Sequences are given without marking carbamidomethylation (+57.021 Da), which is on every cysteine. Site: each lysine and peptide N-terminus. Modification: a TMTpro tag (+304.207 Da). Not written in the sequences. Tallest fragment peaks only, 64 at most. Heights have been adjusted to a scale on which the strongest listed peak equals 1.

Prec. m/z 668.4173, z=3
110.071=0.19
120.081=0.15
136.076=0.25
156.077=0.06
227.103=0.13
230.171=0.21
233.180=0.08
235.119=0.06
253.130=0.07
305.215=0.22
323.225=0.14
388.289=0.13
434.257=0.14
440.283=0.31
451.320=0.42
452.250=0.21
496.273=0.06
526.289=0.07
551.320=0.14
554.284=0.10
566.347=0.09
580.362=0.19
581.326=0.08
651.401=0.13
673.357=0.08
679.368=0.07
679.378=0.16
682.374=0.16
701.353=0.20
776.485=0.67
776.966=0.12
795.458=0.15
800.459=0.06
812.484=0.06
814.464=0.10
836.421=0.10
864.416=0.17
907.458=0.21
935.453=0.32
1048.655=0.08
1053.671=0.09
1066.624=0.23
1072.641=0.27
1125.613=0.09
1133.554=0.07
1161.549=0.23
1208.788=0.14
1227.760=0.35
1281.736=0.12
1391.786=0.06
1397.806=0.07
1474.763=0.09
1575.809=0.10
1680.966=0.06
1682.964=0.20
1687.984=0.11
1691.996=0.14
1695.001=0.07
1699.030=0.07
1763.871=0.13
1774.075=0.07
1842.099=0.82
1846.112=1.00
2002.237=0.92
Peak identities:
120.081 imm F
305.215 cleaved tag
434.257 b1
451.320 y1
566.347 y2
581.326 b2
682.374 b3
776.485 y4
776.966 b8(2+)
795.458 b4
1208.788 y5
1227.760 b5
Peptide candidates:
1. EFTIKPLDK, 99%
Calculated mass: 2002.2284 Da; Share of listed intensity explained: 23%; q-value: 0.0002; Neutral mass: 2002.230 Da; Stretches of unproven order: P6-L7

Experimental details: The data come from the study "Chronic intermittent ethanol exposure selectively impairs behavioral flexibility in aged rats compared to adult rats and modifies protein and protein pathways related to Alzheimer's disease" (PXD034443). The sample under study is from Rattus norvegicus. Recorded for this sample: material: hippocampus; time: young adult (8 weeks old at start); tmt mix: ethanol gavage and water gavage rats; fraction: 12. Enzyme: trypsin. The instrument was Q Exactive HF.